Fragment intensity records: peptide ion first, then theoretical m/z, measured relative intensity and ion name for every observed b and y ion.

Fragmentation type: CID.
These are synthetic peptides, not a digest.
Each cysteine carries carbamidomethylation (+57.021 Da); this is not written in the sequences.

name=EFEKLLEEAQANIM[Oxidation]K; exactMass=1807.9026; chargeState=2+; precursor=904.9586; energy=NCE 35
m/z | intensity | annotation
277.118 | 2 | b(2)+
294.148 | 10 | y(2)+
406.161 | 7 | b(3)+
407.232 | 8 | y(3)+
509.758 | 2 | b(8)++
521.275 | 23 | y(4)+
534.256 | 11 | b(4)+
581.792 | 1 | y(10)++
592.312 | 34 | y(5)+
609.306 | 3 | b(10)++
638.334 | 1 | y(11)++
644.825 | 1 | b(11)++
647.340 | 36 | b(5)+
702.382 | 31 | y(12)++
720.371 | 32 | y(6)+
758.388 | 11 | b(13)++
760.424 | 36 | b(6)+
766.903 | 13 | y(13)++
791.408 | 52 | y(7)+
831.906 | 12 | b(14)++
840.437 | 32 | y(14)++
889.467 | 37 | b(7)+
920.451 | 54 | y(8)+
1018.509 | 25 | b(8)+
1049.493 | 85 | y(9)+
1089.546 | 25 | b(9)+
1162.577 | 100 | y(10)+
1217.605 | 30 | b(10)+
1275.661 | 64 | y(11)+
1288.642 | 27 | b(11)+
1402.685 | 13 | b(12)+
1403.756 | 11 | y(12)+
1515.769 | 27 | b(13)+
1532.799 | 3 | y(13)+
1662.804 | 7 | b(14)+

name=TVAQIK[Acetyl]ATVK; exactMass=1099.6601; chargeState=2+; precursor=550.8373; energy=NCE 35
m/z | intensity | annotation
201.123 | 22 | b(2)+
246.181 | 5 | y(2)+
272.160 | 6 | b(3)+
347.229 | 13 | y(3)+
400.219 | 10 | b(4)+
415.261 | 6 | y(7)++
418.266 | 18 | y(4)+
428.250 | 2 | b(8)++
450.779 | 72 | y(8)++
500.314 | 3 | y(9)++
513.303 | 17 | b(5)+
588.372 | 44 | y(5)+
683.409 | 10 | b(6)+
701.456 | 37 | y(6)+
754.446 | 9 | b(7)+
829.514 | 22 | y(7)+
855.493 | 5 | b(8)+
900.551 | 100 | y(8)+
954.562 | 8 | b(9)+

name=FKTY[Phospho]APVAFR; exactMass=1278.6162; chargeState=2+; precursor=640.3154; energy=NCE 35
m/z | intensity | annotation
276.171 | 27 | b(2)+
322.187 | 4 | y(2)+
377.218 | 4 | b(3)+
393.224 | 14 | y(3)+
492.293 | 1 | y(4)+
502.734 | 4 | y(8)++
566.781 | 18 | y(9)++
589.346 | 31 | y(5)+
620.248 | 6 | b(4)+
660.383 | 15 | y(6)+
691.285 | 11 | b(5)+
887.406 | 7 | b(7)+
903.412 | 26 | y(7)+
958.443 | 4 | b(8)+
1004.460 | 100 | y(8)+
1105.512 | 4 | b(9)+

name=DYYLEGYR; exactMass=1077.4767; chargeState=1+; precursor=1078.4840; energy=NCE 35
m/z | intensity | annotation
395.204 | 11 | y(3)+
442.161 | 3 | b(3)+
637.330 | 1 | y(5)+
741.309 | 1 | b(6)+
800.394 | 3 | y(6)+
963.457 | 100 | y(7)+

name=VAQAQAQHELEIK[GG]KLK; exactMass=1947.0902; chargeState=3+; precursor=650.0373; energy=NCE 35
m/z | intensity | annotation
260.197 | 2 | y(2)+
299.171 | 5 | b(3)+
370.208 | 4 | b(4)+
372.261 | 3 | y(5)++
388.292 | 2 | y(3)+
482.236 | 2 | b(9)++
493.324 | 6 | y(7)++
498.267 | 2 | b(5)+
538.778 | 2 | b(10)++
557.845 | 2 | y(8)++
569.304 | 4 | b(6)+
603.299 | 6 | b(11)++
626.375 | 7 | y(9)++
630.430 | 8 | y(4)+
690.404 | 6 | y(10)++
725.922 | 28 | y(11)++
743.514 | 5 | y(5)+
780.910 | 11 | b(13)++
789.952 | 26 | y(12)++
825.470 | 100 | y(13)++
844.958 | 4 | b(14)++
872.556 | 6 | y(6)+
889.500 | 33 | y(14)++
901.500 | 11 | b(15)++
925.018 | 19 | y(15)++
963.464 | 2 | b(9)+
985.640 | 2 | y(7)+
1205.591 | 2 | b(11)+

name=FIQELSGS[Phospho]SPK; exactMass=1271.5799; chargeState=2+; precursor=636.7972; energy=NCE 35
m/z | intensity | annotation
244.166 | 21 | y(2)+
261.160 | 42 | b(2)+
278.112 | 2 | y(5)++
321.628 | 3 | y(6)++
331.198 | 30 | y(3)+
378.170 | 5 | y(7)++
389.218 | 58 | b(3)+
442.692 | 15 | y(8)++
498.196 | 71 | y(4)+
506.721 | 100 | y(9)++
518.261 | 49 | b(4)+
555.217 | 44 | y(5)+
631.345 | 2 | b(5)+
642.249 | 5 | y(6)+
718.377 | 50 | b(6)+
755.333 | 43 | y(7)+
775.398 | 10 | b(7)+
884.376 | 42 | y(8)+
942.397 | 7 | b(8)+
1012.435 | 20 | y(9)+
1029.429 | 4 | b(9)+
1125.519 | 4 | y(10)+
1126.482 | 1 | b(10)+

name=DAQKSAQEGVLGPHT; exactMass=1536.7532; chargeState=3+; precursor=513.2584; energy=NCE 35
m/z | intensity | annotation
187.071 | 5 | b(2)+
257.124 | 5 | y(2)+
262.645 | 5 | y(5)++
312.179 | 2 | y(6)++
315.130 | 5 | b(3)+
354.177 | 13 | y(3)+
365.180 | 4 | b(7)++
405.211 | 4 | y(8)++
411.199 | 98 | y(4)+
429.701 | 8 | b(8)++
443.225 | 13 | b(4)+
458.212 | 28 | b(9)++
469.241 | 12 | y(9)++
504.759 | 6 | y(10)++
524.283 | 72 | y(5)+
530.257 | 2 | b(5)+
548.275 | 3 | y(11)++
564.288 | 100 | b(11)++
592.799 | 19 | b(12)++
601.294 | 7 | b(6)+
612.323 | 9 | y(12)++
623.351 | 7 | y(6)+
641.325 | 1 | b(13)++
676.352 | 14 | y(13)++
680.373 | 11 | y(7)+
709.855 | 5 | b(14)++
711.870 | 2 | y(14)++
729.353 | 4 | b(7)+
809.415 | 4 | y(8)+
858.395 | 2 | b(8)+
915.417 | 18 | b(9)+
1014.485 | 15 | b(10)+

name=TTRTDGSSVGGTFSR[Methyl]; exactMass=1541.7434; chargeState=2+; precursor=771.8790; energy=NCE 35
m/z | intensity | annotation
359.204 | 4 | b(3)+
423.235 | 2 | y(3)+
460.251 | 2 | b(4)+
484.743 | 1 | y(10)++
524.283 | 2 | y(4)+
575.278 | 81 | b(5)+
581.304 | 3 | y(5)+
632.300 | 2 | b(6)+
638.326 | 12 | y(6)+
670.831 | 5 | y(13)++
677.815 | 2 | b(14)++
719.332 | 4 | b(7)+
721.355 | 7 | y(14)++
737.394 | 5 | y(7)+
806.364 | 3 | b(8)+
824.426 | 8 | y(8)+
905.432 | 7 | b(9)+
911.458 | 4 | y(9)+
962.454 | 5 | b(10)+
968.480 | 100 | y(10)+
1019.475 | 2 | b(11)+
1083.506 | 9 | y(11)+
1120.523 | 3 | b(12)+
1184.554 | 15 | y(12)+
1267.591 | 3 | b(13)+
1354.623 | 8 | b(14)+

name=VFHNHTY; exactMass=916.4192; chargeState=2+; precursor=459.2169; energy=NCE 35
m/z | intensity | annotation
182.081 | 9 | y(1)+
247.144 | 24 | b(2)+
283.129 | 31 | y(2)+
318.156 | 9 | b(5)++
336.148 | 100 | y(5)++
368.680 | 93 | b(6)++
384.203 | 26 | b(3)+
409.683 | 40 | y(6)++
420.188 | 6 | y(3)+
498.246 | 3 | b(4)+
534.231 | 20 | y(4)+
635.305 | 35 | b(5)+
671.290 | 68 | y(5)+
736.353 | 7 | b(6)+
818.358 | 5 | y(6)+

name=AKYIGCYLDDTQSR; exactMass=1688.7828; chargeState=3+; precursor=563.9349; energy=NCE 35
m/z | intensity | annotation
175.119 | 2 | y(1)+
200.139 | 5 | b(2)+
246.132 | 2 | y(4)++
262.151 | 13 | y(2)+
303.646 | 3 | y(5)++
347.173 | 2 | b(6)++
361.159 | 8 | y(6)++
363.203 | 4 | b(3)+
390.210 | 20 | y(3)+
417.701 | 12 | y(7)++
428.705 | 12 | b(7)++
476.287 | 46 | b(4)+
485.247 | 41 | b(8)++
491.257 | 23 | y(4)+
499.233 | 11 | y(8)++
533.308 | 7 | b(5)+
542.760 | 28 | b(9)++
579.248 | 5 | y(9)++
600.274 | 19 | b(10)++
606.284 | 36 | y(5)+
607.759 | 32 | y(10)++
650.798 | 17 | b(11)++
664.301 | 6 | y(11)++
693.339 | 17 | b(6)+
714.827 | 7 | b(12)++
721.311 | 100 | y(6)+
745.833 | 13 | y(12)++
758.343 | 2 | b(13)++
834.395 | 13 | y(7)+
856.402 | 29 | b(7)+
969.486 | 13 | b(8)+
997.458 | 5 | y(8)+
1084.513 | 4 | b(9)+
1199.540 | 1 | b(10)+

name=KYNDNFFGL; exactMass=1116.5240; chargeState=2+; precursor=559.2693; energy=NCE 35
m/z | intensity | annotation
189.123 | 34 | y(2)+
292.166 | 3 | b(2)+
318.143 | 1 | b(5)++
336.192 | 29 | y(3)+
406.208 | 5 | b(3)+
465.211 | 4 | b(7)++
483.260 | 12 | y(4)+
493.722 | 20 | b(8)++
521.235 | 8 | b(4)+
597.303 | 5 | y(5)+
635.278 | 9 | b(5)+
712.330 | 6 | y(6)+
782.347 | 41 | b(6)+
826.373 | 5 | y(7)+
929.415 | 100 | b(7)+
986.437 | 28 | b(8)+

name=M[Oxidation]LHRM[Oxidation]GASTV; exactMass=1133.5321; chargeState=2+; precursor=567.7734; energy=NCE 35
m/z | intensity | annotation
219.134 | 8 | y(2)+
261.127 | 8 | b(2)+
306.166 | 7 | y(3)+
369.184 | 3 | y(7)++
379.675 | 10 | b(6)++
398.186 | 25 | b(3)+
415.194 | 49 | b(7)++
434.225 | 3 | y(5)+
437.714 | 100 | y(8)++
458.710 | 73 | b(8)++
494.256 | 8 | y(9)++
509.234 | 71 | b(9)++
554.287 | 17 | b(4)+
581.260 | 5 | y(6)+
701.322 | 12 | b(5)+
737.361 | 39 | y(7)+
758.344 | 7 | b(6)+
829.381 | 39 | b(7)+
874.420 | 29 | y(8)+
916.413 | 5 | b(8)+